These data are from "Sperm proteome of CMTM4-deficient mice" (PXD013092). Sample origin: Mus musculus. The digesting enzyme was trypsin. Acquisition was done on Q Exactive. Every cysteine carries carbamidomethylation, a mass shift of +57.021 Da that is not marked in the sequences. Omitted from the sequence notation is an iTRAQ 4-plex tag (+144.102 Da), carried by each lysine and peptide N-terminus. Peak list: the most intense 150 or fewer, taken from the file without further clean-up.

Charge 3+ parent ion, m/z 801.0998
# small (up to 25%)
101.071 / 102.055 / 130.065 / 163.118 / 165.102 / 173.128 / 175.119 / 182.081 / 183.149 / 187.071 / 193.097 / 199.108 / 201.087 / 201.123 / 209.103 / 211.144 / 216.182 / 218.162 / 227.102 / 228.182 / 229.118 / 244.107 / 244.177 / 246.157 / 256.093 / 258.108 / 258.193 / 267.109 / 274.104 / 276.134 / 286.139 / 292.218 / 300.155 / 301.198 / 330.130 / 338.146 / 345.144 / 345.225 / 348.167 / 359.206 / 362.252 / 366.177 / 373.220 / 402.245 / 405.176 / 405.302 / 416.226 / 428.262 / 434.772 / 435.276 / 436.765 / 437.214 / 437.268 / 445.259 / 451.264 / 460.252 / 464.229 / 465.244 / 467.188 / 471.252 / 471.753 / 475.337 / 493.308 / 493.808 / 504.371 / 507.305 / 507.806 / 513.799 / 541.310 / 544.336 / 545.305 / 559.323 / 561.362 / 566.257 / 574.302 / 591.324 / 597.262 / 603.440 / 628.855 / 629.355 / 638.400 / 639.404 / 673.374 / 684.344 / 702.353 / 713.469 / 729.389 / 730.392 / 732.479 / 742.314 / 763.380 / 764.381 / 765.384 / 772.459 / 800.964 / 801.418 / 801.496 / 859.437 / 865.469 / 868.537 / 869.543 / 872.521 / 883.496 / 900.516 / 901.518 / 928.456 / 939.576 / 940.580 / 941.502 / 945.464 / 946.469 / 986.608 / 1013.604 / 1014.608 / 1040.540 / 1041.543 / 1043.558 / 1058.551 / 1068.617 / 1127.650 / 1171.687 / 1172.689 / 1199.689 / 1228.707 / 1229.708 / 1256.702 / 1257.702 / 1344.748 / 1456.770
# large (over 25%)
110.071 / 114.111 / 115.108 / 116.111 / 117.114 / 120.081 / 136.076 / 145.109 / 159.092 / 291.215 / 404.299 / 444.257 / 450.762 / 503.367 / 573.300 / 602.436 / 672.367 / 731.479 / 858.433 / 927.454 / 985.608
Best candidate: VEAEVGESLFQEAHEVVLK
Conf.: high
Precursor mass error: -0.2 ppm
Share of listed intensity explained: 64%
Backbone bonds with an ion: 17 of 18
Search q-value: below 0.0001
From protein: Glutathione S-transferase theta-3 (Gstt3, Q99L20)
Organism: Mus musculus
Observed mass: 2400.278 Da
Order taken from the database: F10-Q11
Ions assigned: 291.22 -> y1 +K; 404.30 -> y2 +L; 503.37 -> y3 +V; 602.44 -> y4 +V; 731.48 -> y5 +E; 868.54 -> y6 +H; 434.77 -> y6^2; 939.58 -> y7 +A; 1068.62 -> y8 +E; 865.47 -> y14^2; 244.18 -> b1 +V; 373.22 -> b2 +E; 444.26 -> b3 +A; 573.30 -> b4 +E; 672.37 -> b5 +V; 729.39 -> b6 +G; 858.43 -> b7 +E; 945.46 -> b8 +S; 1058.55 -> b9 +L; 713.47 -> y5-H2O; 927.45 -> b8-H2O; 1040.54 -> b9-H2O; 216.18 -> a1; 345.23 -> a2; 545.31 -> a4; 173.13 -> SL-CO internal; 187.07 -> GE internal; 201.09 -> EA internal; 201.12 -> SL internal; 209.10 -> AH internal; 229.12 -> EV internal; 256.09 -> GES-H2O internal; 258.11 -> QE internal; 267.11 -> HE internal; 274.10 -> GES internal; 276.13 -> FQ internal; 286.14 -> EVG internal; 300.16 -> AEV internal; 330.13 -> EAE internal; 338.15 -> EAH internal; 348.17 -> HEV-H2O internal; 366.18 -> HEV internal; 405.18 -> FQE internal; 437.21 -> AHEV internal; 465.24 -> HEVV internal; 467.19 -> EAHE internal; 101.07 -> imm Q; 102.06 -> imm E; 110.07 -> imm H; 120.08 -> imm F; 145.11 -> cleaved tag; 114.11 -> reporter; 115.11 -> reporter; 116.11 -> reporter; 117.11 -> reporter; 292.22 -> y1 13C; 405.30 -> y2 13C; 435.28 -> y6^2 13C; 445.26 -> b3 13C; 504.37 -> y3 13C; 574.30 -> b4 13C; 603.44 -> y4 13C; 673.37 -> b5 13C; 730.39 -> b6 13C; 732.48 -> y5 13C; 859.44 -> b7 13C; 869.54 -> y6 13C; 928.46 -> b8-H2O 13C; 940.58 -> y7 13C; 946.47 -> b8 13C; 1041.54 -> b9-H2O 13C